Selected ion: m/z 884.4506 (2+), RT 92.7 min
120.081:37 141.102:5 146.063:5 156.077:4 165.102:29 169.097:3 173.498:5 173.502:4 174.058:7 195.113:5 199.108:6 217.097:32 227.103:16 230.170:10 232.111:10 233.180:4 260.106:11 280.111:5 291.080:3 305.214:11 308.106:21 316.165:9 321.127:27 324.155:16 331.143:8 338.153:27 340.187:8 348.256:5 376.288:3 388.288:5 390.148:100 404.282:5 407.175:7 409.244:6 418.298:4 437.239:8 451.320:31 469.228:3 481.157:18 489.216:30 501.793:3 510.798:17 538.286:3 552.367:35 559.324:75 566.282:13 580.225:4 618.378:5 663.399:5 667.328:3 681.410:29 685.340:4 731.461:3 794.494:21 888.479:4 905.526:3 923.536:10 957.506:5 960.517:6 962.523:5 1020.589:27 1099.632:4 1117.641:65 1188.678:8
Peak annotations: {"451.320": "y(1)+ +K[TMTpro]", "552.367": "y(2)+ +T", "681.410": "y(3)+ +E", "794.494": "y(4)+ +L", "923.536": "y(5)+ +E", "1020.589": "y(6)+ +P", "510.798": "y(6)++", "1117.641": "y(7)+ +P", "559.324": "y(7)++", "1188.678": "y(8)+ +A", "174.058": "b(1)+ +[Acetyl]-M", "321.127": "b(2)+ +F", "481.157": "b(3)+ +C[Carbamidomethyl]", "580.225": "b(4)+ +V", "663.399": "y(3)-H2O+", "905.526": "y(5)-H2O+", "501.793": "y(6)-H2O++", "1099.632": "y(7)-H2O+", "146.063": "a(1)+", "141.102": "int. AP-CO", "169.097": "int. AP", "195.113": "int. PP", "199.108": "int. PE-CO", "227.103": "int. PE", "232.111": "int. C[Carbamidomethyl]V-CO", "260.106": "int. C[Carbamidomethyl]V", "280.111": "int. FC[Carbamidomethyl]-CO", "308.106": "int. FC[Carbamidomethyl]", "324.155": "int. PPE", "331.143": "int. C[Carbamidomethyl]VA", "340.187": "int. PEL", "407.175": "int. FC[Carbamidomethyl]V", "437.239": "int. PPEL", "469.228": "int. PELE", "566.282": "int. PPELE", "667.328": "int. PPELET", "120.081": "F immonium", "305.214": "cleaved tag"}
Proposed sequence: [Acetyl]-MFC[Carbamidomethyl]VAPPELETK[TMTpro] - 99%
Monoisotopic mass: 1766.8908 Da
Explained intensity: 65%
Bond coverage: 11 of 11
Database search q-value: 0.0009
Protein: Phosphoribosyl pyrophosphate synthase-associated protein 2 (Prpsap2, O08618)
Protein positions: 1-12
Species: Rattus norvegicus
Residues the ladder does not order: none

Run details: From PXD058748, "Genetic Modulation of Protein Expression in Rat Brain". The sample was sourced from Rattus norvegicus. Experimental condition: material: whole brain. The digesting enzyme was trypsin. Tandem mass spectra were obtained on Orbitrap Fusion by means of HCD fragmentation.